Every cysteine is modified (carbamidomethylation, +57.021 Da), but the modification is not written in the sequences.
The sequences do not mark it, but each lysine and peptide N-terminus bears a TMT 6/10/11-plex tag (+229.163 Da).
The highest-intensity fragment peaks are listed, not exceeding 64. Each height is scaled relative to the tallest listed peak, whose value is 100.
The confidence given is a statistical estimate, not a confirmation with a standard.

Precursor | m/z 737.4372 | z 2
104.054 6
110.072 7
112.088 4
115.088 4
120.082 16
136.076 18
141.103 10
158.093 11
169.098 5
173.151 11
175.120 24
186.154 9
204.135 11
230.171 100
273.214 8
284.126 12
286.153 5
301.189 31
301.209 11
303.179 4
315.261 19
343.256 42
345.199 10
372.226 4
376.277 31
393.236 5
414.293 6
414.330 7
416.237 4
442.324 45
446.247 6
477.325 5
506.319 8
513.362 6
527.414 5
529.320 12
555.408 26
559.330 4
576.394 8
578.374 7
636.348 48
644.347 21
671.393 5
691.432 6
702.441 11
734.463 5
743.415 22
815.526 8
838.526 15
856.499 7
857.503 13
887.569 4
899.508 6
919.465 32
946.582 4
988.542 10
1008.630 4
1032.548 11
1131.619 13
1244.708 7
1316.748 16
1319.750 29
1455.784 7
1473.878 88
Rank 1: LVIPADLGYGAR
Posterior probability: 0.99
Chemical formula: C65[13C]4H113N16[15N]O18
Share of listed intensity explained: 46%
Bond coverage: 7 of 11
Protein: Peptidyl-prolyl cis-trans isomerase (H16_A2790, Q0K802)
Species: Cupriavidus necator
Measured neutral mass: 1472.860 Da
Peak identities:
cleaved tag: 230.17
y(6): 636.35
b(2): 442.32
b(1): 343.26
y(9): 919.47
b(3): 555.41
y(1): 175.12
a(1): 315.26
immonium Y: 136.08
b(6): 838.53
y(11): 1131.62
int(PAD): 284.13
y(1)-NH3: 158.09
y(10): 1032.55
a(2): 414.33
a(3): 527.41
y(3)-NH3: 286.15
immonium R-NH3: 112.09
b(8): 1008.63
y(3): 303.18

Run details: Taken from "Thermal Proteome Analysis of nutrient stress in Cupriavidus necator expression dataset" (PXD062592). Organism(s): Cupriavidus necator H16. Recorded for this sample: strain: H16; material: cells. Proteins were cut into peptides with trypsin. Acquired on Q Exactive. These are deconvoluted peaks, so an ion of higher charge, the precursor included, can appear at its 1+ m/z.